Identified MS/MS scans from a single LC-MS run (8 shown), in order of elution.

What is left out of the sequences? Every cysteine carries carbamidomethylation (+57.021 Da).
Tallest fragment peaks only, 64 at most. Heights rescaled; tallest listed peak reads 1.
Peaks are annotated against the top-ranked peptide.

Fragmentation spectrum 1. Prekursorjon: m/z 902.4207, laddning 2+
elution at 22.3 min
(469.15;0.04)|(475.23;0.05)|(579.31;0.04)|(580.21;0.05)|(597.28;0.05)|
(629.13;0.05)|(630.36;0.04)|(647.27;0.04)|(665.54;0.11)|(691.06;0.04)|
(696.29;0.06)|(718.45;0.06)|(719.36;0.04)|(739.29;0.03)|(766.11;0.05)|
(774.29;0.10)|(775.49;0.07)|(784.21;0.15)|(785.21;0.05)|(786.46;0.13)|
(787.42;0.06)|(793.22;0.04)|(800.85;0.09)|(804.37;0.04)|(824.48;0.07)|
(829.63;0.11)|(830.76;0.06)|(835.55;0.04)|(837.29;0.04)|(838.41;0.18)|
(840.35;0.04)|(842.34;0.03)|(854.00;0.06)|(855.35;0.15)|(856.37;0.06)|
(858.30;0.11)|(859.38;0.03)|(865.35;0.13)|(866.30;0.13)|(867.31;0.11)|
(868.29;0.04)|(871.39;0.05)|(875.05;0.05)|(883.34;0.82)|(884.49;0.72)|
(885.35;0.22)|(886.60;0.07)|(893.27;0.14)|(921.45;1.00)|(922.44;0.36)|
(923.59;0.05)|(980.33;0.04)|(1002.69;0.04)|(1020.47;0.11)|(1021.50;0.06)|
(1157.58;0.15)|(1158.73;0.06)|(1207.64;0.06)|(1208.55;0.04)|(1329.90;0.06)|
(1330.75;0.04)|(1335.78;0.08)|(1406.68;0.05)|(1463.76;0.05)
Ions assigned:
* 921.45 = y9
* 883.34 = b9
* 922.44 = y9 13C
* 784.21 = b8
* 1157.58 = y11
* 855.35 = a9
* 893.27 = precursor-H2O^2+
* 865.35 = b9-H2O
* 829.63 = b17^2+
* 1020.47 = y10
* 665.54 = y13^2+
* 800.85 = b16^2+
* 824.48 = y8
* 1207.64 = b12
* 1021.50 = y10 13C
* 1158.73 = y11 13C
* 696.29 = y7
* 580.21 = y6-NH3
* 785.21 = b8 13C
* 1463.76 = b15
* 629.13 = b7-H2O
* 597.28 = y6
* 1406.68 = b14
* 475.23 = b5
* 766.11 = b8-H2O
* 469.15 = y5
* 980.33 = b10
* 647.27 = b7
* 1208.55 = b12 13C
Best hit: SGNTDGDHVPQVQAGHGK
Confidence: confident
Matched intensity: 58%; From protein: Uncharacterized protein (HNR31_000667, A0A7V9Z4S7); Protein positions: 660-677

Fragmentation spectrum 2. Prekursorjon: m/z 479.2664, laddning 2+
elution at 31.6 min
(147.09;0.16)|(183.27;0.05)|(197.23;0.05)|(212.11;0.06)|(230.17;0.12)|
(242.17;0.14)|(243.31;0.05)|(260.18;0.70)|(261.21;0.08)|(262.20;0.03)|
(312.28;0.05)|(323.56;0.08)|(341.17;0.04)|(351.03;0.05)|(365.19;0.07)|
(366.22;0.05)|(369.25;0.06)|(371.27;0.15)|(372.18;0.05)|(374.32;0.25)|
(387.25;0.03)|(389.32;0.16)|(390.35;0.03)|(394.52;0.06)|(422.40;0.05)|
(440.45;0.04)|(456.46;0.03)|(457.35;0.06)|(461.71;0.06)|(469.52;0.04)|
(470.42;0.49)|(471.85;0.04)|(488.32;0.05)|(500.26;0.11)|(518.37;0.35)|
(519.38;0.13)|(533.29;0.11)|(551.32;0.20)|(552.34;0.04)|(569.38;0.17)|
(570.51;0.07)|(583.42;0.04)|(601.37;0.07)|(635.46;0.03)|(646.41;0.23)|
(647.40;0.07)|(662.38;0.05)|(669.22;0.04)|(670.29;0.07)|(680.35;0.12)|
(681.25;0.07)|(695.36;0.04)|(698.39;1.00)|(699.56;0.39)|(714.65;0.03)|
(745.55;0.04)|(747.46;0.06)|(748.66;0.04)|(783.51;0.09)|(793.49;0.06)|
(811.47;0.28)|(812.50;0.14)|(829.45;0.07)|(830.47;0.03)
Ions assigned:
* 698.39 = b6
* 260.18 = y2
* 470.42 = precursor-H2O^2+
* 699.56 = b6 13C
* 518.37 = y4
* 811.47 = b7
* 374.32 = y6^2+
* 646.41 = y5
* 551.32 = b5-H2O
* 569.38 = b5
* 389.32 = y3
* 147.09 = y1
* 371.27 = y3-H2O
* 812.50 = b7 13C
* 242.17 = y2-H2O
* 519.38 = y4 13C
* 680.35 = b6-H2O
* 500.26 = y4-H2O
* 783.51 = a7
* 570.51 = b5 13C
* 681.25 = b6-H2O 13C
* 647.40 = y5 13C
* 793.49 = b7-H2O
* 747.46 = y6
* 312.28 = b3
* 390.35 = y3 13C
Best hit: [-17.0265]-QVTKEEIK
Confidence: confident
Matched intensity: 74%; From protein: Catalase (HNR31_002477, A0A7V9Z7W0); Protein positions: 445-452

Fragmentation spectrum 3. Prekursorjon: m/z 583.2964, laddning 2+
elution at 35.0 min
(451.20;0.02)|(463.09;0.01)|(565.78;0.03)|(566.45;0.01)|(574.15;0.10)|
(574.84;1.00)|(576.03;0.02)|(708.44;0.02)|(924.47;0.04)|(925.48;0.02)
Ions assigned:
* 574.15 = precursor-H2O^2+
* 924.47 = y7
* 708.44 = y5
* 451.20 = y3
* 925.48 = y7 13C
Best hit: QLSEKEFER
Confidence: probable
Matched intensity: 15%; From protein: Major intracellular serine protease (HNR31_003402, A0A7V9Z9R1); Protein positions: 266-274

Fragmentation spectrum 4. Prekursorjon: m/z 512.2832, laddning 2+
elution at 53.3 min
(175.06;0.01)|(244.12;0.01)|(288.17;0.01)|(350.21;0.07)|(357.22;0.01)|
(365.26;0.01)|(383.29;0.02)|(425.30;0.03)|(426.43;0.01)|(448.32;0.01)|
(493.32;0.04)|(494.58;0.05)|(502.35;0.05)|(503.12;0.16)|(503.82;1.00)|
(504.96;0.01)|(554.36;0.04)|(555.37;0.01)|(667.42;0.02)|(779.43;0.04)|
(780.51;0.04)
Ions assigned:
* 503.12 = precursor-H2O^2+
* 554.36 = y4
* 425.30 = y3
* 667.42 = y5
* 555.37 = y4 13C
* 244.12 = b2
* 357.22 = b3
* 426.43 = y3 13C
Best hit: QDLLEHIR
Confidence: confident
Matched intensity: 18%; From protein: ATP synthase subunit alpha (atpA, A0A7W0BYE1); Protein positions: 469-476

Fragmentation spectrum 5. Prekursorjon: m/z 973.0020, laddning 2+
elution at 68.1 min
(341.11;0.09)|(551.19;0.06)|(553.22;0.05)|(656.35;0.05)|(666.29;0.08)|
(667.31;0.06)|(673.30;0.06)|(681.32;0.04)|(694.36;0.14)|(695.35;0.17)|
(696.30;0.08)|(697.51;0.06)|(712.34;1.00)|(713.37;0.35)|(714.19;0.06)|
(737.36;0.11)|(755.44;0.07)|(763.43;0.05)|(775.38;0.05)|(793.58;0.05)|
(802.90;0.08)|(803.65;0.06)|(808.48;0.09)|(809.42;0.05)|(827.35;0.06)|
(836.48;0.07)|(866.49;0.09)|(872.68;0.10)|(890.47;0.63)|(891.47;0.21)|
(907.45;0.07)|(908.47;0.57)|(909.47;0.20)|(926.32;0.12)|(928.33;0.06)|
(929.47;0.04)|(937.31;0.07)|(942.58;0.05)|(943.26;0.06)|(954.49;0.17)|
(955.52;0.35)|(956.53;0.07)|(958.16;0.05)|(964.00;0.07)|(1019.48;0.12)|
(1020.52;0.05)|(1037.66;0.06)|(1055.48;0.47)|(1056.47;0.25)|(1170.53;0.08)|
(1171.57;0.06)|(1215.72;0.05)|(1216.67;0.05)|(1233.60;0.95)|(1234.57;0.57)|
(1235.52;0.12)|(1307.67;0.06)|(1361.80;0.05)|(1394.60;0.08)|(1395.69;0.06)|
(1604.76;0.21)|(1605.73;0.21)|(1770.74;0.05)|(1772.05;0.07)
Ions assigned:
* 712.34 = y5
* 1233.60 = b11
* 890.47 = b8
* 1234.57 = b11 13C
* 908.47 = y7-H2O
* 1055.48 = y8
* 713.37 = y5 13C
* 1056.47 = y8 13C
* 891.47 = b8 13C
* 1605.73 = y13 13C
* 1604.76 = y13
* 909.47 = y7-H2O 13C
* 695.35 = y5-NH3
* 694.36 = y5-H2O
* 1019.48 = b9
* 926.32 = y7
* 341.11 = b3
* 696.30 = y5-NH3 13C
* 1170.53 = y9
* 1394.60 = y11
* 802.90 = y13^2+
* 836.48 = b14^2+
* 964.00 = precursor-H2O^2+
* 1171.57 = y9 13C
* 827.35 = y6
* 1395.69 = y11 13C
* 1307.67 = y10
* 1020.52 = b9 13C
* 775.38 = b7
* 1215.72 = b11-H2O
* 1361.80 = b12
* 1770.74 = b15
* 681.32 = b12^2+
Best hit: ALRPISHDEVDQYFVR
Confidence: confident
Matched intensity: 75%; From protein: Glucose-6-phosphate 1-dehydrogenase (zwf, A0A7V9Z3F2); Protein positions: 273-288

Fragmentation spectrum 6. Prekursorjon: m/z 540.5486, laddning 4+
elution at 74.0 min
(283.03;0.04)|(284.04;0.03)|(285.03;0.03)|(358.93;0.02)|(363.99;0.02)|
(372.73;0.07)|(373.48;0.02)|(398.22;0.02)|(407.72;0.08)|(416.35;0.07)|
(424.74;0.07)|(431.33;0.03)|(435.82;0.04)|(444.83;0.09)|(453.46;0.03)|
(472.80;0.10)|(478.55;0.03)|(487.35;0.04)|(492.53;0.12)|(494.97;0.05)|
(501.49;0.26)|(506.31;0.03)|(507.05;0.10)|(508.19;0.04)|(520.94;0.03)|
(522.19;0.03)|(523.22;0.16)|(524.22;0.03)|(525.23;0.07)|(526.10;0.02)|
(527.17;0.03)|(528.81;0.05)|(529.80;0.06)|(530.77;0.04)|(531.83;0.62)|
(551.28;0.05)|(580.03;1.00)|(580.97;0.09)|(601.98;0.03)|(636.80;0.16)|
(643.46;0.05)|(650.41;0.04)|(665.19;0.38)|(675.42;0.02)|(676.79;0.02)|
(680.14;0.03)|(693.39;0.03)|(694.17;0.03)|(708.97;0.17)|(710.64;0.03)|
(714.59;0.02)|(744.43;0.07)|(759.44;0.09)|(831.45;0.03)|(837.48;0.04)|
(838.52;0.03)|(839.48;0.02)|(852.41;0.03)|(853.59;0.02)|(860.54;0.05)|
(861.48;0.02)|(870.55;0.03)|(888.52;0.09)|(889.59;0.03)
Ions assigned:
* 580.03 = y11^2+
* 665.19 = y13^2+
* 501.49 = b9^2+
* 636.80 = y12^2+
* 492.53 = b9-H2O^2+
* 472.80 = y14^3+
* 888.52 = b8
* 444.83 = b8^2+
* 744.43 = b6
* 643.46 = b5
* 831.45 = b7
* 889.59 = b8 13C
Best hit: IRFPETSGIGIKPISEEGTK
Confidence: probable
Matched intensity: 45%; From protein: Isocitrate dehydrogenase [NADP] (HNR31_000536, A0A7V9Z4B3); Protein positions: 179-198

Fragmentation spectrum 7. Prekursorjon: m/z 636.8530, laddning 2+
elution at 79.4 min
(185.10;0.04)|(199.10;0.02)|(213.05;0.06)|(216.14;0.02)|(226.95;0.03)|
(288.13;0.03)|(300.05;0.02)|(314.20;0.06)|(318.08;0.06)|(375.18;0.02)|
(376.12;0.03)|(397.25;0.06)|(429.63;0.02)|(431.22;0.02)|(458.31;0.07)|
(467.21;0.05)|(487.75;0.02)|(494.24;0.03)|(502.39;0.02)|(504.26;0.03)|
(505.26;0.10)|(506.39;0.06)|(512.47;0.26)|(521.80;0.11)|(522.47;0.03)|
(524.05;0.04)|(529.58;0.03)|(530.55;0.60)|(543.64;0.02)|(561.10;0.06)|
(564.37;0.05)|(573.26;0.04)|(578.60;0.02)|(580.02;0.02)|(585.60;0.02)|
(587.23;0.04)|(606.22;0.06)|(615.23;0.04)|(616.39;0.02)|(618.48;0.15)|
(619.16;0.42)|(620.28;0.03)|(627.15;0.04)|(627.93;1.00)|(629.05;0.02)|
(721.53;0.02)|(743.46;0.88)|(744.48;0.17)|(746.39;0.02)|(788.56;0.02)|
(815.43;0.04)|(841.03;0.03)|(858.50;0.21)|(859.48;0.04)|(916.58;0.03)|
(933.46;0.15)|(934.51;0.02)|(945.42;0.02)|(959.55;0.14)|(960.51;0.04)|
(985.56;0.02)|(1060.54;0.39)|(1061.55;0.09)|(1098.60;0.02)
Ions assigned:
* 627.93 = precursor-H2O^2+
* 743.46 = y7
* 530.55 = y10^2+ or b5
* 1060.54 = y10
* 512.47 = b5-H2O
* 858.50 = y8
* 744.48 = y7 13C
* 959.55 = y9
* 521.80 = y10-H2O^2+
* 1061.55 = y10 13C
* 458.31 = y4
* 314.20 = b3
* 213.05 = b2
* 397.25 = b4-H2O
* 815.43 = b8
* 185.10 = a2
* 960.51 = y9 13C
* 859.48 = y8 13C
* 288.13 = y2
* 1098.60 = b11
* 985.56 = b10
Best hit: VLTTDPGMGIIR
Confidence: confident
Matched intensity: 68%; From protein: Urocanate hydratase (hutU, A0A7W0BZC4); Protein positions: 519-530

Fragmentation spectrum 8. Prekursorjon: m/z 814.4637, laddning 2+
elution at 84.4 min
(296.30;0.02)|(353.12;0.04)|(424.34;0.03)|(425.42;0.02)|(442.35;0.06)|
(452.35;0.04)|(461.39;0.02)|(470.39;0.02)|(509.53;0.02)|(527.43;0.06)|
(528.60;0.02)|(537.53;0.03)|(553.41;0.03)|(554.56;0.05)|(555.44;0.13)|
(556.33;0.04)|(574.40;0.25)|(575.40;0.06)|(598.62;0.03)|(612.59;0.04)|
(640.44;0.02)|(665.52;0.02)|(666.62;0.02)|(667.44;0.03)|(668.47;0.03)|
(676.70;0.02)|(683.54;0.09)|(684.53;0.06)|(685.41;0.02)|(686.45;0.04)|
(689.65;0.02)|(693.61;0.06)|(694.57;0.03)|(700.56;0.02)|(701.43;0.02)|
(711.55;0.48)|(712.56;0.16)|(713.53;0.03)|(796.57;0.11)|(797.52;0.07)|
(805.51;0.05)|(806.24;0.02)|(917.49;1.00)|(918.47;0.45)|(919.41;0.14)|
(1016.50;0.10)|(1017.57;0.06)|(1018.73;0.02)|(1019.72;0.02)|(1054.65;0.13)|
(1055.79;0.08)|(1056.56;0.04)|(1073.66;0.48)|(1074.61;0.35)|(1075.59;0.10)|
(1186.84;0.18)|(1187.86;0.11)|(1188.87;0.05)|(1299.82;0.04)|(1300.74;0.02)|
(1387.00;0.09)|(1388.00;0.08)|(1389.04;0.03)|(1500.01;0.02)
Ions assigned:
* 917.49 = y8
* 711.55 = b7
* 1073.66 = y10
* 918.47 = y8 13C
* 1074.61 = y10 13C
* 574.40 = y5
* 1186.84 = y11
* 712.56 = b7 13C
* 555.44 = b5
* 1054.65 = b10
* 1187.86 = y11 13C
* 1016.50 = y9
* 683.54 = a7
* 1387.00 = y13
* 1055.79 = b10 13C
* 1388.00 = y13 13C
* 575.40 = y5 13C
* 527.43 = a5
* 442.35 = b4
* 693.61 = b7-H2O
* 1017.57 = y9 13C
* 805.51 = precursor-H2O^2+
* 612.59 = b6
* 1299.82 = y12
* 424.34 = b4-H2O
* 470.39 = b9^2+
* 1300.74 = y12 13C
* 461.39 = y4
Best hit: KISIIGVPMDLGQTR
Confidence: confident
Matched intensity: 78%; From protein: Arginase (HNR31_003065, A0A7V9Z963); Protein positions: 3-17

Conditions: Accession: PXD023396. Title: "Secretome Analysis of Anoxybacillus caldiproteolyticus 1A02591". The biological source of the sample is Thermaerobacillus caldiproteolyticus. Secreted proteases of a thermophilic deep-sea hydrothermal vent bacterium were surveyed to understand its role in organic nitrogen degradation. The strain was grown in casein medium and the culture supernatant proteome was analysed in a single run. Sample conditions: strain: 1A02591; material: culture supernatant (secretome); medium: casein medium (0.3% casein, 0.2% yeast extract, artificial seawater, pH 7.5); time: 12 h growth at 55°C; extract: TCA/acetone precipitated proteins, trypsin digest; genome: JAEILW000000000. Enzyme used for proteolysis: trypsin. Data were collected with CID fragmentation on LTQ Orbitrap Elite. Fragment tolerance: 0.5 m/z.